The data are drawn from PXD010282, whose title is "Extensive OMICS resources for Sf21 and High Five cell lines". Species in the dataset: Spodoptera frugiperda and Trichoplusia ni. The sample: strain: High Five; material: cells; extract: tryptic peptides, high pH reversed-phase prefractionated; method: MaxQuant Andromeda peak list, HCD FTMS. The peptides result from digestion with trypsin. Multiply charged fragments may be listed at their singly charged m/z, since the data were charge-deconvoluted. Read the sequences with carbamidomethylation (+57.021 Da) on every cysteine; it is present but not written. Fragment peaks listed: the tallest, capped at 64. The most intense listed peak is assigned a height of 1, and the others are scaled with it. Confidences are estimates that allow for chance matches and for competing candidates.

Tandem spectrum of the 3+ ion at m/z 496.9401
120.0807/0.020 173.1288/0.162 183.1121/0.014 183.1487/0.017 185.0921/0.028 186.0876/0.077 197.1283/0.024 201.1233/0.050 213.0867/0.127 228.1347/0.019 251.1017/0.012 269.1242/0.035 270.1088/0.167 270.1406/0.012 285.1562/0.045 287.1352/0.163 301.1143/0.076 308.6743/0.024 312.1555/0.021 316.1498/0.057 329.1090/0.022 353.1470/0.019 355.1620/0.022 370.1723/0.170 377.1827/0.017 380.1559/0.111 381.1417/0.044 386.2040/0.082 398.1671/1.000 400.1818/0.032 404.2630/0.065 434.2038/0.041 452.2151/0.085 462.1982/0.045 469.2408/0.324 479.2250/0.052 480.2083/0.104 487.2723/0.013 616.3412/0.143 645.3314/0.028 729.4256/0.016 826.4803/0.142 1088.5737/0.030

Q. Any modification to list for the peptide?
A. No modifications to list.

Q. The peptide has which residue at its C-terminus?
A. Lysine, written K.

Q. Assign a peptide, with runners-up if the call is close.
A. SLSIDFPIPDTRK [99%]

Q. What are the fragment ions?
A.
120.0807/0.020 [Imm-F] 173.1288/0.162 [a2] 183.1121/0.014 [b2-H2O] 183.1487/0.017 [unknown] 185.0921/0.028 [unknown] 186.0876/0.077 [unknown] 197.1283/0.024 [unknown] 201.1233/0.050 [b2] 213.0867/0.127 [unknown] 228.1347/0.019 [unknown] 251.1017/0.012 [unknown] 269.1242/0.035 [unknown] 270.1088/0.167 [unknown] 270.1406/0.012 [unknown] 285.1562/0.045 [unknown] 287.1352/0.163 [unknown] 301.1143/0.076 [unknown] 308.6743/0.024 [y5(2+)] 312.1555/0.021 [unknown] 316.1498/0.057 [unknown] 329.1090/0.022 [unknown] 353.1470/0.019 [unknown] 355.1620/0.022 [unknown] 370.1723/0.170 [unknown] 377.1827/0.017 [unknown] 380.1559/0.111 [unknown] 381.1417/0.044 [unknown] 386.2040/0.082 [unknown] 398.1671/1.000 [unknown] 400.1818/0.032 [unknown] 404.2630/0.065 [y3] 434.2038/0.041 [unknown] 452.2151/0.085 [unknown] 462.1982/0.045 [unknown] 469.2408/0.324 [unknown] 479.2250/0.052 [unknown] 480.2083/0.104 [unknown] 487.2723/0.013 [y8(2+)] 616.3412/0.143 [y5] 645.3314/0.028 [unknown] 729.4256/0.016 [y6] 826.4803/0.142 [y7] 1088.5737/0.030 [y9]

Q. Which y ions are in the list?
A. y3, y5, y6, y7, y8 and y9.

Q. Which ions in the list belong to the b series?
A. b2.